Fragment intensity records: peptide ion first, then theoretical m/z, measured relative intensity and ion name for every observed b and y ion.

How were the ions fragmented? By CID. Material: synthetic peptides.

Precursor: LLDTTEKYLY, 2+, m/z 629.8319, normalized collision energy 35
182.081; 12 (y1)
227.175; 10 (b2)
295.165; 21 (y2)
342.202; 8 (b3)
358.187; 1 (y5^2)
401.221; 1 (b7^2)
408.711; 1 (y6^2)
443.250; 7 (b4)
458.229; 3 (y3)
459.234; 1 (y7^2)
482.753; 9 (b8^2)
516.748; 5 (y8^2)
539.295; 32 (b9^2)
544.298; 6 (b5)
573.290; 2 (y9^2)
586.324; 9 (y4)
673.340; 7 (b6)
715.366; 18 (y5)
801.435; 7 (b7)
816.414; 14 (y6)
917.461; 12 (y7)
964.499; 56 (b8)
1032.488; 48 (y8)
1077.583; 100 (b9)
1145.573; 2 (y9)

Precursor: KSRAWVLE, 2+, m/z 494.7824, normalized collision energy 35
148.060; 6 (y1)
216.134; 1 (b2)
222.140; 1 (b4^2)
261.145; 25 (y2)
315.180; 2 (b5^2)
360.213; 2 (y3)
364.714; 14 (b6^2)
372.235; 12 (b3)
387.219; 1 (y6^2)
421.256; 100 (b7^2)
430.735; 5 (y7^2)
443.272; 2 (b4)
546.292; 1 (y4)
617.329; 1 (y5)
629.352; 11 (b5)
728.420; 45 (b6)
773.430; 2 (y6)
841.504; 21 (b7)
860.462; 18 (y7)

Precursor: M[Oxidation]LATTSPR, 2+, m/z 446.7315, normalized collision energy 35
175.119; 4 (y1)
261.127; 56 (b2)
272.172; 32 (y2)
332.164; 51 (b3)
359.204; 16 (y3)
373.214; 1 (y7^2)
433.212; 14 (b4)
460.251; 28 (y4)
534.259; 3 (b5)
561.299; 88 (y5)
621.291; 12 (b6)
632.336; 100 (y6)
718.344; 2 (b7)
745.420; 14 (y7)